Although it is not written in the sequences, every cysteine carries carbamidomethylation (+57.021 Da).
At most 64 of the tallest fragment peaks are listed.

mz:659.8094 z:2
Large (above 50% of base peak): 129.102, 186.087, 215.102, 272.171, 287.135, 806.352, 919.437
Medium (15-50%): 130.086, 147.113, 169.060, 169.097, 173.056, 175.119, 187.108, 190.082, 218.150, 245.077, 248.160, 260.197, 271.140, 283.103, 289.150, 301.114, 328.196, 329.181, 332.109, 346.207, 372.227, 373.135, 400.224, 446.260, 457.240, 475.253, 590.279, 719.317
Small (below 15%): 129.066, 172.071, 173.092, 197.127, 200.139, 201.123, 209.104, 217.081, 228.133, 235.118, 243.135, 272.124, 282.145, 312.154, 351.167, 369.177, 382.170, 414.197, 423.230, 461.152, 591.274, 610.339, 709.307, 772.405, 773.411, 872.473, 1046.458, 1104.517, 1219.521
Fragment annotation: 147.113 -> y1 +K, 218.150 -> y2 +A, 346.207 -> y3 +Q, 475.253 -> y4 +E, 590.279 -> y5 +D, 719.317 -> y6 +E, 806.352 -> y7 +S, 919.437 -> y8 +L, 1104.517 -> y10 +GQ, 215.102 -> b2 +VD, 272.124 -> b3 +G, 129.102 -> y1-H2O, 130.086 -> y1-NH3, 200.139 -> y2-H2O, 201.123 -> y2-NH3, 328.196 -> y3-H2O, 329.181 -> y3-NH3, 457.240 -> y4-H2O, 382.170 -> b4-H2O, 187.108 -> a2, 301.114 -> internal DGQ, 332.109 -> internal SED, 373.135 -> internal DEQ, 414.197 -> internal DGQL, 461.152 -> internal SEDE
Best hit: VDGQLSEDEQAK
Est. probability: 0.99
Mods: none
Chemical formula: C53H87N15O24
Calculated monoisotopic mass: 1317.6048 Da
Error: -0.4 ppm
Backbone bonds with an ion: 10 of 11
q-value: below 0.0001
Species: Proteus mirabilis
Measured neutral mass: 1317.604 Da

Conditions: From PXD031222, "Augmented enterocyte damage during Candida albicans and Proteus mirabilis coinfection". The study covers Candida albicans and Proteus mirabilis HI4320. Recorded for this sample: strain: HI4320; medium: KBM cell culture medium; treatment: none (unconditioned medium); time: 5 h. The sample was digested using trypsin. Acquisition was done on Q Exactive HF.